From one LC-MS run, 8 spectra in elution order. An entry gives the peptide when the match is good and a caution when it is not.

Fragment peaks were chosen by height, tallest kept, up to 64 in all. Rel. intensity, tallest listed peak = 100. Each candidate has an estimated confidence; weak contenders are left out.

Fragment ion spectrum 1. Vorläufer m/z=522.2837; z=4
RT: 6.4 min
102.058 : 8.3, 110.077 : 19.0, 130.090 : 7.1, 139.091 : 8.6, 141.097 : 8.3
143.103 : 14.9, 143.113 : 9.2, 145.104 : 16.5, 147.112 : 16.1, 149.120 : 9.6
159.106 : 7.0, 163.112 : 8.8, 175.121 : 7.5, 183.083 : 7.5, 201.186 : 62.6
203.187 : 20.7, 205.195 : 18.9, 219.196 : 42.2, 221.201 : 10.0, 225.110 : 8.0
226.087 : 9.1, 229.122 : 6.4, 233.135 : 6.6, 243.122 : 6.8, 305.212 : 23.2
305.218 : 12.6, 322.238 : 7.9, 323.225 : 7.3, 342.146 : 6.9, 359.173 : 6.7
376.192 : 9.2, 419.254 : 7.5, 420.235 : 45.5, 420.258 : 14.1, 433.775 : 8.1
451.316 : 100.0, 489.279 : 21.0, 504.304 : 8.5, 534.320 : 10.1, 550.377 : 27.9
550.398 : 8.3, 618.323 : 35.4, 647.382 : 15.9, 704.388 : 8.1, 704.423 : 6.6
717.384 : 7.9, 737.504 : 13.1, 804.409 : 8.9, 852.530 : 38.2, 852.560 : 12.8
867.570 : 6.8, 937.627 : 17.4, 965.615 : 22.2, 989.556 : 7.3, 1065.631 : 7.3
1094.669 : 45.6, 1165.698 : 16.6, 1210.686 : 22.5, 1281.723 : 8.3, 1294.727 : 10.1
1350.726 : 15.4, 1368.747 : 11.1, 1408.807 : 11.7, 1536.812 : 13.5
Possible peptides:
  [iTRAQ8plex]-K[iTRAQ8plex]EETNASVELNSR via the M+1 peak (confidence 98%)
Chemical formula: C73[13C]14H149N25[15N]2O31 | Theoretical neutral mass: 2084.1323 Da | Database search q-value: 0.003
Fragment annotation: 175.121 y1, 305.212 cleaved tag, 359.173 y3-NH3, 376.192 y3, 433.775 b2(2+), 489.279 y4, 618.323 y5, 717.384 y6, 737.504 b1, 804.409 y7, 1210.686 b5, 1281.723 b6, 1350.726 b7-H2O, 1368.747 b7

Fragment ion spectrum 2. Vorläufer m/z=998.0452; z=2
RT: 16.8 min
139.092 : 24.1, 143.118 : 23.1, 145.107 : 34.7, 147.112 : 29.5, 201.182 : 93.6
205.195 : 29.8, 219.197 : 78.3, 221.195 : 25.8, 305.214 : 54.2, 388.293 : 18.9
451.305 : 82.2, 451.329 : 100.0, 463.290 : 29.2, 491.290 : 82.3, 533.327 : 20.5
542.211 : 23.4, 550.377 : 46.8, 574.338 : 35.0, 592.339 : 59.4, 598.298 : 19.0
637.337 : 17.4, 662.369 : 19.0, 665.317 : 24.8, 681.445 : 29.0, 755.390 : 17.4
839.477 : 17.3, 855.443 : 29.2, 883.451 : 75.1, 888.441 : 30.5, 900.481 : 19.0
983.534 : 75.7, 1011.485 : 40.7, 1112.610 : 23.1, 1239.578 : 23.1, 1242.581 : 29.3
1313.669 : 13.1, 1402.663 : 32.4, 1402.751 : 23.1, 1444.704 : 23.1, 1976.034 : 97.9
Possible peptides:
  [iTRAQ8plex]-WTYQQGSSAMVK[iTRAQ8plex] via the M+1 peak (confidence 98%)
Chemical formula: C75[13C]14H140N22[15N]2O25S | Theoretical neutral mass: 1993.0553 Da | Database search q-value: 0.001
Fragment annotation: 451.305 y1, 463.290 a1, 491.290 b1, 550.377 y2, 574.338 b2-H2O, 592.339 b2, 755.390 b3, 839.477 y5, 883.451 b4, 983.534 y7, 1242.581 b8, 1402.751 y10, 1444.704 b10

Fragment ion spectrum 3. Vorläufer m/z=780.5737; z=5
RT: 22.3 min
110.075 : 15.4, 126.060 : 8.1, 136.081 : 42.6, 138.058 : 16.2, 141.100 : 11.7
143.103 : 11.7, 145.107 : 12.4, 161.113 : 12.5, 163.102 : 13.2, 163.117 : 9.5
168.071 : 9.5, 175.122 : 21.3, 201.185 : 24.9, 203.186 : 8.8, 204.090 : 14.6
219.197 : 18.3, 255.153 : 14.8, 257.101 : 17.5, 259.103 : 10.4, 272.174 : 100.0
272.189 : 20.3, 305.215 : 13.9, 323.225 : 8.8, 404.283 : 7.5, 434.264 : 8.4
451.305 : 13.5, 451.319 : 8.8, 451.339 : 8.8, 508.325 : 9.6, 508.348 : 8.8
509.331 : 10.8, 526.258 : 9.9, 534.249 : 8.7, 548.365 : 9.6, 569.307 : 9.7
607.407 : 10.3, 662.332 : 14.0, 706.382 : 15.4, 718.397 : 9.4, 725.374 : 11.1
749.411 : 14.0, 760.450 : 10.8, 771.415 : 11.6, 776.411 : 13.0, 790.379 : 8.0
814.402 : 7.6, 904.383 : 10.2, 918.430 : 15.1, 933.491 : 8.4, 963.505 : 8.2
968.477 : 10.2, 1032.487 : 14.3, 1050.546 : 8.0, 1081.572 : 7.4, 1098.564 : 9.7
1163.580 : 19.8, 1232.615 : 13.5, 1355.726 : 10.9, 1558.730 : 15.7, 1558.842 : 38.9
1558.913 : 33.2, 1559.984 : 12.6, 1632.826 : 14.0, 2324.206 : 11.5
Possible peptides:
  [iTRAQ8plex]-TYHQESISAQVPHGISGVQYSENYQQQFDPR via the M+1 peak (confidence 65%)
  [iTRAQ8plex]-TYHQESISAQVPHGISGVQYSEN[Deamidated]YQQQFDPR (confidence 15%)
  [iTRAQ8plex]-TYHQESISAQVPHGISGVQ[Deamidated]YSENYQQQFDPR (confidence 5%)
Fragment annotation (first sequence): 175.122 y1, 272.174 y2, 305.215 cleaved tag, 662.332 y5, 706.382 b3, 725.374 b10(2+), 790.379 y6, 918.430 y7, 1032.487 b6-H2O, 1098.564 b18(2+), 1163.580 b7, 1232.615 b8-H2O, 2324.206 b19

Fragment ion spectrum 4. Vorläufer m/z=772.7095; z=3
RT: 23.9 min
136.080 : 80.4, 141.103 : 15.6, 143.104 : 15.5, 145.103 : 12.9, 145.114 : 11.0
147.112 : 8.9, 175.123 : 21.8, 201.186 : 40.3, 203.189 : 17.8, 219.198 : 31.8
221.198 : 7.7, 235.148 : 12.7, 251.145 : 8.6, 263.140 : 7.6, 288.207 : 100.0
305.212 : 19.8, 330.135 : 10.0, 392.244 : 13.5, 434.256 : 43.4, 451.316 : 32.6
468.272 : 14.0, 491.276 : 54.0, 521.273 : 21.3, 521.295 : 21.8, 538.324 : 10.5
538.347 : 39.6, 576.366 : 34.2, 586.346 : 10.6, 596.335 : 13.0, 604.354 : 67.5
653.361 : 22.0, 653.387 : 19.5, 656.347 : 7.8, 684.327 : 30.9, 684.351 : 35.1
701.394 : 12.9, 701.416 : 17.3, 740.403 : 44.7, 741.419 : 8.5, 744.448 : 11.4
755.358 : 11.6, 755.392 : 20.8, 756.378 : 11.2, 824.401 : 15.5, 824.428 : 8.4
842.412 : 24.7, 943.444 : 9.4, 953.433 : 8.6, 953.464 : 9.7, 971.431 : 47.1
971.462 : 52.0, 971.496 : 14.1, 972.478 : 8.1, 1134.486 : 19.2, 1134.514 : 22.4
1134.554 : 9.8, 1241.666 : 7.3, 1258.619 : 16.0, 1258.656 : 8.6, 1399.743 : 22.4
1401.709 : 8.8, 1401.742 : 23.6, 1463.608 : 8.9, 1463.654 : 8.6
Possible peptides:
  [iTRAQ8plex]-SEYASEYVDDLSN[Deamidated]SK[iTRAQ8plex] (confidence 99%)
Chemical formula: C86[13C]14H154N22[15N]2O38 | Theoretical neutral mass: 2315.1266 Da | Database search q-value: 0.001
Fragment annotation: 305.212 cleaved tag, 392.244 b1, 451.316 y1, 521.295 b2, 538.347 y2, 653.387 y3, 656.347 a3, 684.351 b3, 740.403 y4, 755.392 b4, 824.401 b5-H2O, 842.412 b5, 953.464 b6-H2O, 971.462 b6, 1134.514 b7, 1463.654 b10

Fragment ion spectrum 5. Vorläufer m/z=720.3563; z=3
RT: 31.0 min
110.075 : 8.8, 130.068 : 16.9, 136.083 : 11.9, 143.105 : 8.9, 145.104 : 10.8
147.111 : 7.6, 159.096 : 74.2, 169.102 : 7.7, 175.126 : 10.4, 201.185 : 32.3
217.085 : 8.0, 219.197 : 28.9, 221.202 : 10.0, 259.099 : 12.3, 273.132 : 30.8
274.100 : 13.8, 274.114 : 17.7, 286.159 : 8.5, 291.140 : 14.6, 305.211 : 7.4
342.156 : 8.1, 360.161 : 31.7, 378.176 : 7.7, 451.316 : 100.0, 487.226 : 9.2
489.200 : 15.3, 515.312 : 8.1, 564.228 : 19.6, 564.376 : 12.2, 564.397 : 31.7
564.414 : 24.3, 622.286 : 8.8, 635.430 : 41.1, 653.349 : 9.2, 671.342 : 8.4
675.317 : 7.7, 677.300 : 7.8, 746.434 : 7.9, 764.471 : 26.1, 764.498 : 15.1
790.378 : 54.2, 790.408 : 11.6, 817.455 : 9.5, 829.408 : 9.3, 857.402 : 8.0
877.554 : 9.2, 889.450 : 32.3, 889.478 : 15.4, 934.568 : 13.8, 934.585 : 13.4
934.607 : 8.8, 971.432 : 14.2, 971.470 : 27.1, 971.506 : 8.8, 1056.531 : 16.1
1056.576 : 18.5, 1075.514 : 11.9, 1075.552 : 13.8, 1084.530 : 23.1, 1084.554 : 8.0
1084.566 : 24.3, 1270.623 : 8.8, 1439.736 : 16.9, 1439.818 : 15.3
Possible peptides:
  LDRGQTWNLWVAPGTTMGR (confidence 40%)
  LDRGQTWNIWVAPGTTMGR (confidence 40%)
Fragment annotation (first sequence): 622.286 y6, 653.349 b6-H2O, 671.342 b6, 790.378 y8, 889.450 y9, 971.470 b8, 1075.552 y10, 1084.554 b9, 1270.623 b10

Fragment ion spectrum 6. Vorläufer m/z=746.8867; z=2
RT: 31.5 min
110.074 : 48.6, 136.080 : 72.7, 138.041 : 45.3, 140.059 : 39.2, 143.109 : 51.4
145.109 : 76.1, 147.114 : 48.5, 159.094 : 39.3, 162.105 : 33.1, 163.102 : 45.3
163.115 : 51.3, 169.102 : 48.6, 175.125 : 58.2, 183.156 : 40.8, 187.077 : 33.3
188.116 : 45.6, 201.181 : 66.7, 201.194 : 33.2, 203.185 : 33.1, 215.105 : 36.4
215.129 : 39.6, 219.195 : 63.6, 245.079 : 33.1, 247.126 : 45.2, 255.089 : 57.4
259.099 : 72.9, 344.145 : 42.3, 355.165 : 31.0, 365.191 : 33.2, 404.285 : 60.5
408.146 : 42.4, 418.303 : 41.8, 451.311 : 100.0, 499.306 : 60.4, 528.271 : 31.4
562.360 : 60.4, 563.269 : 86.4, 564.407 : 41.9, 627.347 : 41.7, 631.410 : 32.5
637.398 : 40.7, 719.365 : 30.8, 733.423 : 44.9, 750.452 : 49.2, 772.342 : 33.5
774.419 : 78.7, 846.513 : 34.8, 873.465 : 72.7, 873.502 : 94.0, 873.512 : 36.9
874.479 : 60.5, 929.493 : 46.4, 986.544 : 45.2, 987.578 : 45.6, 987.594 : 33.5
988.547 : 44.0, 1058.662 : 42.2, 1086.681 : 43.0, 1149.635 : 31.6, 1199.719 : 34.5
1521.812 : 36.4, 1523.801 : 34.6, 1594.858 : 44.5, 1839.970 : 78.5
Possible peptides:
  VDEYIVFQPLNR (confidence 85%)
Chemical formula: C69H105N17O20 | Theoretical neutral mass: 1491.7722 Da | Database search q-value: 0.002
Fragment annotation: 215.105 b2, 344.145 b3, 499.306 y4, 627.347 y5, 719.365 b6, 774.419 y6, 873.502 y7, 1149.635 y9

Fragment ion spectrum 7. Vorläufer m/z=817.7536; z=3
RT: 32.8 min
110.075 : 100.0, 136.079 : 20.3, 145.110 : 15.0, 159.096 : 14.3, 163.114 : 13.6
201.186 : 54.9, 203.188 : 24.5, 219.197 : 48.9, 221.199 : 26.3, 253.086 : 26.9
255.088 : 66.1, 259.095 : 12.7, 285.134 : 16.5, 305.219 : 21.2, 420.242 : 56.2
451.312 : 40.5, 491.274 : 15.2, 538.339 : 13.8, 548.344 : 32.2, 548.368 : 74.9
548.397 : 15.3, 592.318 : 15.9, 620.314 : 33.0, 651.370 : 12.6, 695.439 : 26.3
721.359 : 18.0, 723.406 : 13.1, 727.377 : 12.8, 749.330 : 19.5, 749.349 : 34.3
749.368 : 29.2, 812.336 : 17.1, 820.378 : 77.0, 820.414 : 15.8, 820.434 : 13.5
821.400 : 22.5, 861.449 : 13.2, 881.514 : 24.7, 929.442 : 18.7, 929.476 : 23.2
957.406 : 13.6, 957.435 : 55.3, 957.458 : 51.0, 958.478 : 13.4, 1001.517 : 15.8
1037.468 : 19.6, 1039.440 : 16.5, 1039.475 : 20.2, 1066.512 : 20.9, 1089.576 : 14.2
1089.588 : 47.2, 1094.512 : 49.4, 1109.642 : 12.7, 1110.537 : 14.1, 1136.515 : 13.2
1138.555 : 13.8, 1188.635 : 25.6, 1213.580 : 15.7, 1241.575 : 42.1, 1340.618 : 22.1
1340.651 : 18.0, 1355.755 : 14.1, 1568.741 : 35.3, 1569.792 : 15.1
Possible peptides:
  [iTRAQ8plex]-DAEEAHHFVLDWFPK[iTRAQ8plex] via the M+2 peak (confidence 99%)
Chemical formula: C101[13C]14H165N27[15N]2O30 | Theoretical neutral mass: 2448.2688 Da | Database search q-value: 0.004 | Source protein: Dienelactone hydrolase domain-containing protein (Ahy_A01g000860, A0A445ELA9) | Protein's organism: Arachis hypogaea
Fragment annotation: 420.242 b1, 451.312 y1, 491.274 b2, 548.368 y2, 592.318 a3, 620.314 b3, 695.439 y3, 721.359 a4, 727.377 b10(2+), 749.368 b4, 820.414 b5, 881.514 y4, 957.458 b6, 1066.512 a7, 1094.512 b7, 1109.642 y6, 1213.580 a8, 1241.575 b8, 1340.651 b9, 1355.755 y8, 1568.741 b11

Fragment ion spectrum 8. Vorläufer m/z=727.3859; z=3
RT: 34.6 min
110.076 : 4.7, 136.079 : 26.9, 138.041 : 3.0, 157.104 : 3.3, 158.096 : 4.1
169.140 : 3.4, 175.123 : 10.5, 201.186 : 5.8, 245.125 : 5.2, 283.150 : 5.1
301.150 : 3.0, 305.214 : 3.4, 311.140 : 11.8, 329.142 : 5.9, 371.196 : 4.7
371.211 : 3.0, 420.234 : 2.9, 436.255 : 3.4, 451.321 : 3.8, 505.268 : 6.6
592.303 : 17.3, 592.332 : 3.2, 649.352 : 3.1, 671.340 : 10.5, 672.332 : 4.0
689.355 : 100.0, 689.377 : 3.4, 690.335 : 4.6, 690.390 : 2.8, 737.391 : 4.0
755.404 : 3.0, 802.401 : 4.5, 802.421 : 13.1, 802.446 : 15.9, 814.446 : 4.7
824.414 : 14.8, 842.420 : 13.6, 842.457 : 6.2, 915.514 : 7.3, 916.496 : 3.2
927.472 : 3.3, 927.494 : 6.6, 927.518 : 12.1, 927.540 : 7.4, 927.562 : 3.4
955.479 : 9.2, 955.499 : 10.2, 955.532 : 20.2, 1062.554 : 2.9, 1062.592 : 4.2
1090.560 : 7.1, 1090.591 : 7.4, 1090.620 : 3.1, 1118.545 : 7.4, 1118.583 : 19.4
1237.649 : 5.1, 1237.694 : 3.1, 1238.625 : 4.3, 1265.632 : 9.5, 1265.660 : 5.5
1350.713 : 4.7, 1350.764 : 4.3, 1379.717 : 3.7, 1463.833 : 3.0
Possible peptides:
  VDRPVSTSIYFLLPSGSVSR (confidence 90%)
Chemical formula: C98H158N26O30 | Theoretical neutral mass: 2179.1637 Da | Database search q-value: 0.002
Fragment annotation: 245.125 y2-NH3, 311.140 YF internal, 329.142 PSGS internal, 505.268 y5, 592.303 y6, 671.340 y7-H2O, 672.332 y7-NH3, 689.355 y7, 737.391 b7-H2O, 755.404 b7, 802.446 y8, 824.414 b8-H2O, 915.514 y9, 955.532 b9, 1062.592 y10, 1090.591 p(2+), 1118.583 b10, 1237.649 a11, 1265.660 b11

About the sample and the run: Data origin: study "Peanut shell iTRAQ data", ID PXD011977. The sample material stems from Arachis hypogaea. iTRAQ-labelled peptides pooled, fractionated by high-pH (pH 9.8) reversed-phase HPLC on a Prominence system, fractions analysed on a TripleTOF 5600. Sample conditions: run type: fraction series; material: shell; extract: high-pH reversed-phase peptide fraction; itraq channels: mixed treatment conditions. Enzyme used for proteolysis: trypsin. Data were collected on TripleTOF 5600.